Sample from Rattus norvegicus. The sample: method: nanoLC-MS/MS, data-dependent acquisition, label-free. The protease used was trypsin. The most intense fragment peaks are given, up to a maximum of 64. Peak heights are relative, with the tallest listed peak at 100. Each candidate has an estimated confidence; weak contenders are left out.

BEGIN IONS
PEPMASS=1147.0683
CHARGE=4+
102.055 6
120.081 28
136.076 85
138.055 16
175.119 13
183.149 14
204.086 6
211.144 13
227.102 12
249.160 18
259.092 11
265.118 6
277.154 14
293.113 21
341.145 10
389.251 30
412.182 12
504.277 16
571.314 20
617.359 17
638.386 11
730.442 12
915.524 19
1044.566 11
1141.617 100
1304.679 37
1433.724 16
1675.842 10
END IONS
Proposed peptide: IYEDSDASLQLQGFYEEVANPLLTNVELEYPENAILDLTR (probable, 90%)
Modified residues: none | Molecular formula: C205H314N48O71 | Precursor error: +0.1 ppm | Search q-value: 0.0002 | Source protein: Inter-alpha-trypsin inhibitor heavy chain H3 (Itih3, Q63416) | Taxon: Rattus norvegicus | Neutral mass: 4584.244 Da | Order taken from the database: I1-Y2, E3-V26, E27-L28, N33-A34, L38-T39
Marked peaks:
102.06 → immonium E
120.08 → immonium F
136.08 → immonium Y
175.12 → y1
183.15 → int. PL-CO
211.14 → int. PL
227.10 → int. PE
249.16 → a2
259.09 → int. EE
265.12 → int. YE-CO
277.15 → b2
293.11 → int. YE
341.15 → int. PEN
389.25 → y3
412.18 → int. PENA
504.28 → y4
571.31 → y10^2+
617.36 → y5
638.39 → int. PLLTNV
730.44 → y6
915.52 → y8
1044.57 → y9
1141.62 → y10
1304.68 → y11
1433.72 → y12
1675.84 → y14